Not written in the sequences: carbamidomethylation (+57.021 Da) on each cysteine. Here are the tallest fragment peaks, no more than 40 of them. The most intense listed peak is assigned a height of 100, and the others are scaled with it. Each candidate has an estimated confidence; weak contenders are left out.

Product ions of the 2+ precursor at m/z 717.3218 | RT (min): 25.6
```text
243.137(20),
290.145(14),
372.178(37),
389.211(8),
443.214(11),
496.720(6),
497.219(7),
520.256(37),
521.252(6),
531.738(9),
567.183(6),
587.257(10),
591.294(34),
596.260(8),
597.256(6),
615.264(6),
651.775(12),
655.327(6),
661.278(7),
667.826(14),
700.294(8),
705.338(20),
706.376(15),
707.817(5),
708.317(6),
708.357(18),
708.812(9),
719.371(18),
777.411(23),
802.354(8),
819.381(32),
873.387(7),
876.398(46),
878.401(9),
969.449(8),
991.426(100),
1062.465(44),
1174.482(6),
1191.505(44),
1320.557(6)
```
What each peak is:
y2 +DR: 290.15
y3 +V: 389.21
y4 +M: 520.26
y5 +A: 591.29
y6 +N: 705.34
y7 +N: 819.38
y8 +G: 876.40
y9 +N[Deamidated]: 991.43
y10 +A: 1062.47
y10++: 531.74
y11 +E: 1191.51
y11++: 596.26
y12 +E: 1320.56
b2 +LE: 243.14
b3 +E: 372.18
b4 +A: 443.21
b6 +N[Deamidated]G: 615.26
y7-NH3: 802.35
y11-NH3: 1174.48
y11-H2O++: 587.26
y12-H2O++: 651.78
b6-H2O: 597.26
precursor-H2O++: 708.32
precursor-NH3++: 708.81
Leading candidate: LEEAN[Deamidated]GNNAMVDR - 0.99
Mods: deamidation on N5
Chemical formula: C56H92N18O24S
Theoretical neutral mass: 1432.6253 Da
Matched intensity: 77%
Bonds covered: 11 of 12
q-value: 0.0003

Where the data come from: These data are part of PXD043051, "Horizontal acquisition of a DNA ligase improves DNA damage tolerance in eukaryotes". Taxon: Adineta vaga. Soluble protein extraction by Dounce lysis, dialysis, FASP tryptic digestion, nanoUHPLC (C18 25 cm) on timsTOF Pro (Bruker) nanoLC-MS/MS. Experimental condition: material: whole animal soluble protein extract. The digesting enzyme was trypsin. Instrument for these spectra: timsTOF Pro.